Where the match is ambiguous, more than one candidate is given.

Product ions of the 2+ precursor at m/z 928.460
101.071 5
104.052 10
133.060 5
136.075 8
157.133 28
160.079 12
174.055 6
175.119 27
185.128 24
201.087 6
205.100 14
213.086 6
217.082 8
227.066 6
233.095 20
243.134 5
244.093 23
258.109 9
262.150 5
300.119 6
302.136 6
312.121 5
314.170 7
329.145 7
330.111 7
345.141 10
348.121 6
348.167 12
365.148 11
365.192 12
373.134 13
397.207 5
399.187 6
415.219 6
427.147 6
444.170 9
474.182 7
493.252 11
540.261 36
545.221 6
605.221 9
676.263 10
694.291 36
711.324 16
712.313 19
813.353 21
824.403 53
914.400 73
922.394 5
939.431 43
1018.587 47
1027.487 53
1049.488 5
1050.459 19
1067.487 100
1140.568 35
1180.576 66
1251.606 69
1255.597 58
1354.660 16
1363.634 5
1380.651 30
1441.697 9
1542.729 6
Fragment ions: 914.400 = y8 | 1255.597 = y11 | 1027.487 = y9 | 540.261 = y4 | 694.291 = y6-H2O | 1140.568 = y10 | 157.133 = a2 | 175.119 = y1 | 185.128 = b2 | 813.353 = y7 | 712.313 = y6 | 1354.660 = y12 | 104.052 = Imm-M | 1441.697 = y13 | 314.170 = b3 | 415.219 = b4 | 302.136 = internal-SVD | 1542.729 = y14 | 262.150 = y2 | 397.207 = b4-H2O
Likeliest peptide: ALETSVDLITTGDFMSR
Certainty: firm
Modifications: none
Elemental formula: C79H130N20O29S
Calculated monoisotopic mass: 1854.9033 Da
Share of listed intensity explained: 39%

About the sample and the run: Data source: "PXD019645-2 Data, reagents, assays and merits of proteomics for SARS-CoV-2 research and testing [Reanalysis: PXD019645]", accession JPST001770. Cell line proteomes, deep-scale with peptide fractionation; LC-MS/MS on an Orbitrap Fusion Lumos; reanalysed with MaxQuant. The peptides come from proteins digested with trypsin. The mass spectrometer used for acquisition was Orbitrap Fusion Lumos.